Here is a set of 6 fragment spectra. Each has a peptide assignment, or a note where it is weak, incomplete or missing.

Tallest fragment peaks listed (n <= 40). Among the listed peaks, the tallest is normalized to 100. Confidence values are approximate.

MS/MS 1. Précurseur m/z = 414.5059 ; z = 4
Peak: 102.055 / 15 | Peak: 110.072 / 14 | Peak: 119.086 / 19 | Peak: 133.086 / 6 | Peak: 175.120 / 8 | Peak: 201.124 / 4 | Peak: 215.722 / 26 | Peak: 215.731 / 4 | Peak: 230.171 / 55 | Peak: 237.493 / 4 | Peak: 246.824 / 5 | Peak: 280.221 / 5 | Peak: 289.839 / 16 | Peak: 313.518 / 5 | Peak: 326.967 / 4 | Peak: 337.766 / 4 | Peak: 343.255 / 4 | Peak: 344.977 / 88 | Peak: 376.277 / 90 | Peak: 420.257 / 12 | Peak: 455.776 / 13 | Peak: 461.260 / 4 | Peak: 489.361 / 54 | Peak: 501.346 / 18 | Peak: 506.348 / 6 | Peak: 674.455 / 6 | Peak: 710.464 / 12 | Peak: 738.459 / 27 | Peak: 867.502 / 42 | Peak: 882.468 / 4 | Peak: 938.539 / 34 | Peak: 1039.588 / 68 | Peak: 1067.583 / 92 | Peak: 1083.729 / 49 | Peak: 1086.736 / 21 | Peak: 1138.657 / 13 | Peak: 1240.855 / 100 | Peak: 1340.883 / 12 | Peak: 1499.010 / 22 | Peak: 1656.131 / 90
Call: RK(tmt)SHEAEVLK(tmt), confident
Labelled peaks:
Peak: 102.055 / 15 Imm-E | Peak: 110.072 / 14 Imm-H | Peak: 119.086 / 19 unassigned | Peak: 133.086 / 6 unassigned | Peak: 175.120 / 8 unassigned | Peak: 201.124 / 4 unassigned | Peak: 215.722 / 26 unassigned | Peak: 215.731 / 4 unassigned | Peak: 230.171 / 55 intact tag | Peak: 237.493 / 4 unassigned | Peak: 246.824 / 5 b4+++ | Peak: 280.221 / 5 unassigned | Peak: 289.839 / 16 b5+++ | Peak: 313.518 / 5 b6+++ | Peak: 326.967 / 4 unassigned | Peak: 337.766 / 4 unassigned | Peak: 343.255 / 4 unassigned | Peak: 344.977 / 88 unassigned | Peak: 376.277 / 90 y1+ | Peak: 420.257 / 12 unassigned | Peak: 455.776 / 13 unassigned | Peak: 461.260 / 4 b6-NH3++ | Peak: 489.361 / 54 y2+ | Peak: 501.346 / 18 unassigned | Peak: 506.348 / 6 unassigned | Peak: 674.455 / 6 unassigned | Peak: 710.464 / 12 a4+ | Peak: 738.459 / 27 b4+ | Peak: 867.502 / 42 b5+ | Peak: 882.468 / 4 unassigned | Peak: 938.539 / 34 b6+ | Peak: 1039.588 / 68 a7+ | Peak: 1067.583 / 92 b7+ | Peak: 1083.729 / 49 unassigned | Peak: 1086.736 / 21 unassigned | Peak: 1138.657 / 13 unassigned | Peak: 1240.855 / 100 unassigned | Peak: 1340.883 / 12 unassigned | Peak: 1499.010 / 22 unassigned | Peak: 1656.131 / 90 unassigned

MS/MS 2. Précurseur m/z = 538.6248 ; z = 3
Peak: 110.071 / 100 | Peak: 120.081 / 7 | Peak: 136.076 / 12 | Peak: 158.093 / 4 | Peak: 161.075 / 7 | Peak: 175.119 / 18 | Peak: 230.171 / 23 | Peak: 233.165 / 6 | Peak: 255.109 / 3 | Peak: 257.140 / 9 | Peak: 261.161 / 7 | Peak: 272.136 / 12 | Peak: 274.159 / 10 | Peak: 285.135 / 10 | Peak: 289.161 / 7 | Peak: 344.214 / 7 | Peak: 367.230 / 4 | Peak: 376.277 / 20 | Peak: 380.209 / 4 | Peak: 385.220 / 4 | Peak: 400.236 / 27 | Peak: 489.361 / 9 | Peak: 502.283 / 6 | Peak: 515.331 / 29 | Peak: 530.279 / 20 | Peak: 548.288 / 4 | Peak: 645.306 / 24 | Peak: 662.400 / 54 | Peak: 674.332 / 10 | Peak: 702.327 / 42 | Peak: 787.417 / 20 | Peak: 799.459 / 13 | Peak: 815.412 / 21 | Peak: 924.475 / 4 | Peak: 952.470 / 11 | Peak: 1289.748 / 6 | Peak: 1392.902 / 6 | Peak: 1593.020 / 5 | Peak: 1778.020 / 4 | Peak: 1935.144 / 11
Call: (tmt)-NGEN(deam)GIHFLLNR, confident
Labelled peaks:
Peak: 110.071 / 100 Imm-H | Peak: 120.081 / 7 Imm-F | Peak: 136.076 / 12 unassigned | Peak: 158.093 / 4 y1-NH3+ | Peak: 161.075 / 7 unassigned | Peak: 175.119 / 18 y1+ | Peak: 230.171 / 23 intact tag | Peak: 233.165 / 6 internal-FL-CO | Peak: 255.109 / 3 unassigned | Peak: 257.140 / 9 internal-HF-CO | Peak: 261.161 / 7 internal-FL | Peak: 272.136 / 12 y2-NH3+ | Peak: 274.159 / 10 unassigned | Peak: 285.135 / 10 internal-HF | Peak: 289.161 / 7 y2+ | Peak: 344.214 / 7 b1+ | Peak: 367.230 / 4 unassigned | Peak: 376.277 / 20 unassigned | Peak: 380.209 / 4 unassigned | Peak: 385.220 / 4 y3-NH3+ | Peak: 400.236 / 27 y6++ | Peak: 489.361 / 9 unassigned | Peak: 502.283 / 6 a3+ | Peak: 515.331 / 29 y4+ | Peak: 530.279 / 20 b3+ | Peak: 548.288 / 4 unassigned | Peak: 645.306 / 24 b4+ | Peak: 662.400 / 54 y5+ | Peak: 674.332 / 10 a5+ | Peak: 702.327 / 42 b5+ | Peak: 787.417 / 20 a6+ | Peak: 799.459 / 13 y6+ | Peak: 815.412 / 21 b6+ | Peak: 924.475 / 4 a7+ | Peak: 952.470 / 11 b7+ | Peak: 1289.748 / 6 unassigned | Peak: 1392.902 / 6 unassigned | Peak: 1593.020 / 5 unassigned | Peak: 1778.020 / 4 unassigned | Peak: 1935.144 / 11 unassigned

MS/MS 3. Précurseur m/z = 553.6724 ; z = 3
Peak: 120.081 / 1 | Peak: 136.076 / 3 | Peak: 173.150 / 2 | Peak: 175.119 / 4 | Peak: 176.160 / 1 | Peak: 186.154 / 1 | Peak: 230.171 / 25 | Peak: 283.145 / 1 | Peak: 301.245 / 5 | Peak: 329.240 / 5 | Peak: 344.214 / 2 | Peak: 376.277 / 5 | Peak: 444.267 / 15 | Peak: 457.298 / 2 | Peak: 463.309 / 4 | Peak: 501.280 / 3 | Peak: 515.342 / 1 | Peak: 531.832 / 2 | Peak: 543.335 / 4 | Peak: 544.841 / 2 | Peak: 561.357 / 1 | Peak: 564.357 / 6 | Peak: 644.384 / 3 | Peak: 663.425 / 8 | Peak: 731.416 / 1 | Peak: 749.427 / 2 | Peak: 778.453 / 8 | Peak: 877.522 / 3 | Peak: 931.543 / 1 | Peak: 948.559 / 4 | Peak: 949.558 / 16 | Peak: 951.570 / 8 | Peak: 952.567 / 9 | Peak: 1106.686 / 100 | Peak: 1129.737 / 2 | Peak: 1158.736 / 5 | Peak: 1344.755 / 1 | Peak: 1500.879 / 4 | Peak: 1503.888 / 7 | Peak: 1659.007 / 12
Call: (tmt)-NLLK(tmt)TEPTQR isolated at M+1, tentative
Labelled peaks:
Peak: 120.081 / 1 unassigned | Peak: 136.076 / 3 unassigned | Peak: 173.150 / 2 unassigned | Peak: 175.119 / 4 y1+ | Peak: 176.160 / 1 unassigned | Peak: 186.154 / 1 unassigned | Peak: 230.171 / 25 intact tag | Peak: 283.145 / 1 unassigned | Peak: 301.245 / 5 unassigned | Peak: 329.240 / 5 unassigned | Peak: 344.214 / 2 b1+ | Peak: 376.277 / 5 unassigned | Peak: 444.267 / 15 unassigned | Peak: 457.298 / 2 b2+ | Peak: 463.309 / 4 unassigned | Peak: 501.280 / 3 y4+ | Peak: 515.342 / 1 unassigned | Peak: 531.832 / 2 unassigned | Peak: 543.335 / 4 unassigned | Peak: 544.841 / 2 unassigned | Peak: 561.357 / 1 unassigned | Peak: 564.357 / 6 unassigned | Peak: 644.384 / 3 unassigned | Peak: 663.425 / 8 unassigned | Peak: 731.416 / 1 unassigned | Peak: 749.427 / 2 unassigned | Peak: 778.453 / 8 unassigned | Peak: 877.522 / 3 unassigned | Peak: 931.543 / 1 unassigned | Peak: 948.559 / 4 unassigned | Peak: 949.558 / 16 unassigned | Peak: 951.570 / 8 unassigned | Peak: 952.567 / 9 unassigned | Peak: 1106.686 / 100 unassigned | Peak: 1129.737 / 2 unassigned | Peak: 1158.736 / 5 unassigned | Peak: 1344.755 / 1 unassigned | Peak: 1500.879 / 4 unassigned | Peak: 1503.888 / 7 unassigned | Peak: 1659.007 / 12 unassigned

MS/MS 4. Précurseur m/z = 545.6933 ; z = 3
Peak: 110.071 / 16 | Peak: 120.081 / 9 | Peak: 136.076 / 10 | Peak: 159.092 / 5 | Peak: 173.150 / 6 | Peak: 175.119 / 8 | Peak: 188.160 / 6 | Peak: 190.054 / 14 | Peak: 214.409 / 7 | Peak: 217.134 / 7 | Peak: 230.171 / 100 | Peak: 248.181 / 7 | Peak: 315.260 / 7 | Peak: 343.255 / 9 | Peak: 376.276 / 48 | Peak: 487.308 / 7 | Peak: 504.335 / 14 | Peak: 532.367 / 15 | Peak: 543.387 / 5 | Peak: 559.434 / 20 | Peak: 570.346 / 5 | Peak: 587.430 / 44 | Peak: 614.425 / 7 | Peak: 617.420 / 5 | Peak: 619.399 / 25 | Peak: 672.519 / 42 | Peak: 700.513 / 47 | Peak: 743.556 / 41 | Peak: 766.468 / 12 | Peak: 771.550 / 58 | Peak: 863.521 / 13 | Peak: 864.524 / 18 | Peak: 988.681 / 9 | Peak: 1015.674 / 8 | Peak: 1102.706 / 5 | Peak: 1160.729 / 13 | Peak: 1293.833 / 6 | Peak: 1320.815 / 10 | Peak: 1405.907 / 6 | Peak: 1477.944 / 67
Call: (tmt)-K(tmt)LAPFSGVK(tmt) isolated at M+1, confident
Labelled peaks:
Peak: 110.071 / 16 unassigned | Peak: 120.081 / 9 Imm-F | Peak: 136.076 / 10 unassigned | Peak: 159.092 / 5 unassigned | Peak: 173.150 / 6 unassigned | Peak: 175.119 / 8 unassigned | Peak: 188.160 / 6 unassigned | Peak: 190.054 / 14 unassigned | Peak: 214.409 / 7 unassigned | Peak: 217.134 / 7 unassigned | Peak: 230.171 / 100 intact tag | Peak: 248.181 / 7 unassigned | Peak: 315.260 / 7 unassigned | Peak: 343.255 / 9 unassigned | Peak: 376.276 / 48 y1+ | Peak: 487.308 / 7 unassigned | Peak: 504.335 / 14 unassigned | Peak: 532.367 / 15 y3+ | Peak: 543.387 / 5 unassigned | Peak: 559.434 / 20 a1+ | Peak: 570.346 / 5 unassigned | Peak: 587.430 / 44 b1+ | Peak: 614.425 / 7 unassigned | Peak: 617.420 / 5 unassigned | Peak: 619.399 / 25 y4+ | Peak: 672.519 / 42 a2+ | Peak: 700.513 / 47 b2+ | Peak: 743.556 / 41 a3+ | Peak: 766.468 / 12 y5+ | Peak: 771.550 / 58 b3+ | Peak: 863.521 / 13 y6+ | Peak: 864.524 / 18 y6+ isotope | Peak: 988.681 / 9 unassigned | Peak: 1015.674 / 8 b5+ | Peak: 1102.706 / 5 b6+ | Peak: 1160.729 / 13 unassigned | Peak: 1293.833 / 6 unassigned | Peak: 1320.815 / 10 unassigned | Peak: 1405.907 / 6 unassigned | Peak: 1477.944 / 67 unassigned

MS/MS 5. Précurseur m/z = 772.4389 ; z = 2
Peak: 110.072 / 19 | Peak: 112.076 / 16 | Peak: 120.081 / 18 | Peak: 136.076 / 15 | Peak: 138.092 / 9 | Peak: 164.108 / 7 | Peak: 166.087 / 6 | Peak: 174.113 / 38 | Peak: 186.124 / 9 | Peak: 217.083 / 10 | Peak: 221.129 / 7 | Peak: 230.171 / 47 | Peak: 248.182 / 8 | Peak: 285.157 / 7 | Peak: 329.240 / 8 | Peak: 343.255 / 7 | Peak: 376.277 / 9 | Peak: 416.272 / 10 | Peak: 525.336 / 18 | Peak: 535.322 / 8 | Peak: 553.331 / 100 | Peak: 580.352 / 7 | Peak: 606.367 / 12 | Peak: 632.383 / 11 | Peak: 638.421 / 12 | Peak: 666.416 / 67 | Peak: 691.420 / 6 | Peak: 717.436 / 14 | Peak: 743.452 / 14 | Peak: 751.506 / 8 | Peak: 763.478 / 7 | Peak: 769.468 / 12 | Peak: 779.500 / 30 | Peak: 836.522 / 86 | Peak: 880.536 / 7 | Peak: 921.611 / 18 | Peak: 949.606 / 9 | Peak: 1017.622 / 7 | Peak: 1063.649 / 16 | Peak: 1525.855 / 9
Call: (tmt)-VSHLLGINVTDF, confident
Labelled peaks:
Peak: 110.072 / 19 Imm-H | Peak: 112.076 / 16 unassigned | Peak: 120.081 / 18 Imm-F | Peak: 136.076 / 15 unassigned | Peak: 138.092 / 9 unassigned | Peak: 164.108 / 7 unassigned | Peak: 166.087 / 6 y1+ | Peak: 174.113 / 38 unassigned | Peak: 186.124 / 9 unassigned | Peak: 217.083 / 10 internal-TD | Peak: 221.129 / 7 unassigned | Peak: 230.171 / 47 intact tag | Peak: 248.182 / 8 unassigned | Peak: 285.157 / 7 internal-GIN | Peak: 329.240 / 8 b1+ | Peak: 343.255 / 7 unassigned | Peak: 376.277 / 9 unassigned | Peak: 416.272 / 10 b2+ | Peak: 525.336 / 18 a3+ | Peak: 535.322 / 8 b3-H2O+ | Peak: 553.331 / 100 b3+ | Peak: 580.352 / 7 unassigned | Peak: 606.367 / 12 unassigned | Peak: 632.383 / 11 b10++ | Peak: 638.421 / 12 a4+ | Peak: 666.416 / 67 b4+ | Peak: 691.420 / 6 unassigned | Peak: 717.436 / 14 unassigned | Peak: 743.452 / 14 unassigned | Peak: 751.506 / 8 a5+ | Peak: 763.478 / 7 unassigned | Peak: 769.468 / 12 unassigned | Peak: 779.500 / 30 b5+ | Peak: 836.522 / 86 b6+ | Peak: 880.536 / 7 unassigned | Peak: 921.611 / 18 a7+ | Peak: 949.606 / 9 b7+ | Peak: 1017.622 / 7 unassigned | Peak: 1063.649 / 16 b8+ | Peak: 1525.855 / 9 unassigned

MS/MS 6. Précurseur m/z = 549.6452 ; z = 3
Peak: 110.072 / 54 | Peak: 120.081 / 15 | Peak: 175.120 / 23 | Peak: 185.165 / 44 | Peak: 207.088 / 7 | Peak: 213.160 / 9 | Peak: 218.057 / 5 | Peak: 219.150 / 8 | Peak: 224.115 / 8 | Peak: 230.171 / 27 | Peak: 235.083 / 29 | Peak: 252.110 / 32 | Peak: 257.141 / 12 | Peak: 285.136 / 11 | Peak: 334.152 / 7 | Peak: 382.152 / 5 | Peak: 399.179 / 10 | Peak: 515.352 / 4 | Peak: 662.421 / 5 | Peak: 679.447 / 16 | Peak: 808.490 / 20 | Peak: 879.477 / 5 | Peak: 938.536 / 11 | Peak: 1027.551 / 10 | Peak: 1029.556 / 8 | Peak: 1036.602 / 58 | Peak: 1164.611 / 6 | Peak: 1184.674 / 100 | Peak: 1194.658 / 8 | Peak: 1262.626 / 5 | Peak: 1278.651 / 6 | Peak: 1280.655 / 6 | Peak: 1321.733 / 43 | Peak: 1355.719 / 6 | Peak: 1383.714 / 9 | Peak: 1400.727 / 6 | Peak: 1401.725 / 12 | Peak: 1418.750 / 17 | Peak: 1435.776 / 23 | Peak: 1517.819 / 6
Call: LVNHFVEEFK(tmt)R, confident
Labelled peaks:
Peak: 110.072 / 54 Imm-H | Peak: 120.081 / 15 Imm-F | Peak: 175.120 / 23 y1+ | Peak: 185.165 / 44 a2+ | Peak: 207.088 / 7 unassigned | Peak: 213.160 / 9 b2+ | Peak: 218.057 / 5 unassigned | Peak: 219.150 / 8 unassigned | Peak: 224.115 / 8 unassigned | Peak: 230.171 / 27 intact tag | Peak: 235.083 / 29 unassigned | Peak: 252.110 / 32 unassigned | Peak: 257.141 / 12 unassigned | Peak: 285.136 / 11 unassigned | Peak: 334.152 / 7 unassigned | Peak: 382.152 / 5 unassigned | Peak: 399.179 / 10 internal-NHF | Peak: 515.352 / 4 y2-NH3+ | Peak: 662.421 / 5 y3-NH3+ | Peak: 679.447 / 16 y3+ | Peak: 808.490 / 20 y4+ | Peak: 879.477 / 5 unassigned | Peak: 938.536 / 11 unassigned | Peak: 1027.551 / 10 unassigned | Peak: 1029.556 / 8 unassigned | Peak: 1036.602 / 58 y6+ | Peak: 1164.611 / 6 unassigned | Peak: 1184.674 / 100 unassigned | Peak: 1194.658 / 8 unassigned | Peak: 1262.626 / 5 unassigned | Peak: 1278.651 / 6 unassigned | Peak: 1280.655 / 6 unassigned | Peak: 1321.733 / 43 unassigned | Peak: 1355.719 / 6 unassigned | Peak: 1383.714 / 9 unassigned | Peak: 1400.727 / 6 unassigned | Peak: 1401.725 / 12 unassigned | Peak: 1418.750 / 17 unassigned | Peak: 1435.776 / 23 unassigned | Peak: 1517.819 / 6 unassigned

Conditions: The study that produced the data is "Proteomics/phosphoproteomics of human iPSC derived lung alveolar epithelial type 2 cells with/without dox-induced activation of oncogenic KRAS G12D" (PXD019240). Organism: Homo sapiens. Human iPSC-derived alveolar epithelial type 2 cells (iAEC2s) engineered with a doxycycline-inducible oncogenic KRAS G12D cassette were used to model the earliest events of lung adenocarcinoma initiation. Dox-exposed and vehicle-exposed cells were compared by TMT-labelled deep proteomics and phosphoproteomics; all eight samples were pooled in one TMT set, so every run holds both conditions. Proteolytic enzyme: trypsin. MS used: Q Exactive HF-X. Fragments with a clear isotope pattern were recalculated as singly charged ions.